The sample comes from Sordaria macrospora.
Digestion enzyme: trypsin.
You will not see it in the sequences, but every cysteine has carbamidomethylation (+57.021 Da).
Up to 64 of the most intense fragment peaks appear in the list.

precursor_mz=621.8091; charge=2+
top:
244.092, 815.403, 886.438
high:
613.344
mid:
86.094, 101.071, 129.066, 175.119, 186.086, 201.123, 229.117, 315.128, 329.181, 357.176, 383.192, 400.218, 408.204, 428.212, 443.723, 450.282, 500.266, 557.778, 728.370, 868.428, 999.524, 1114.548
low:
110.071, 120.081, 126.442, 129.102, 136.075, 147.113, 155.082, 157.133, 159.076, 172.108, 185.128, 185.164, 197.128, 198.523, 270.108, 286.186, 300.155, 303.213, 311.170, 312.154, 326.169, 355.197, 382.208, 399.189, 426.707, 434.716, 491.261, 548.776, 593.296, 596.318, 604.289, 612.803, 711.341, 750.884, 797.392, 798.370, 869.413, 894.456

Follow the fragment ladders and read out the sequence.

Precursor: m/z 621.8091; charge: 2+; neutral mass: 1241.604 Da.

We read the y series from the C-terminus, starting from water plus a proton (19.018):
y1 175.119: +156.101 = R
y2 303.213: +128.094 = K
y3 450.282: +147.069 = F
y4 613.344: +163.062 = Y
y5 728.370: +115.026 = D
y6 815.403: +87.033 = S
y7 886.438: +71.035 = A
y8 999.524: +113.086 = L/I
y9 1114.548: +115.024 = D
From: last y ion; to: whole peptide (MH+); difference: 128.06 = a gap (could be Q, or A + G, in either order)

From a start of one proton (1.007), the b ions read from the N-terminal end:
b 129.066: +128.059 = a gap (could be Q, or A + G, in either order)
b 244.092: +115.026 = D
b 357.176: +113.084 = L/I
b 428.212: +71.036 = A

From these steps alone: [128.059 Da]DLASDYFKR. L = Leu or Ile.

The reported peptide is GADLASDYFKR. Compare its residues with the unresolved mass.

GA accounts for the 128.059 gap (calc. 128.059).
Its calculated mass is 1241.604 Da, and the precursor gives 1241.604.

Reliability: 0.99
Fragment ions: 86.094: immonium L/I | 101.071: a(2) | 120.081: immonium F | 129.066: b(2) | 136.075: immonium Y | 157.133: internal LA-28 | 159.076: internal AS | 175.119: y(1) | 185.128: internal LA | 201.123: internal DL-28 | 229.117: internal DL | 244.092: b(3) | 286.186: y(2)-17 | 300.155: internal ADL | 303.213: y(2) | 329.181: a(4) | 357.176: b(4) | 400.218: a(5) | 408.204: y(6)(2+) | 428.212: b(5) | 434.716: y(7)-18(2+) | 443.723: y(7)(2+) | 450.282: y(3) | 491.261: y(8)-18(2+) | 500.266: y(8)(2+) | 548.776: y(9)-18(2+) | 557.778: y(9)(2+) | 593.296: y(10)(2+) | 596.318: y(4)-17 | 612.803: prec-18(2+) | 613.344: y(4) | 711.341: y(5)-17 | 728.370: y(5) | 797.392: y(6)-18 | 798.370: y(6)-17 | 815.403: y(6) | 868.428: y(7)-18 | 869.413: y(7)-17 | 886.438: y(7) | 999.524: y(8) | 1114.548: y(9)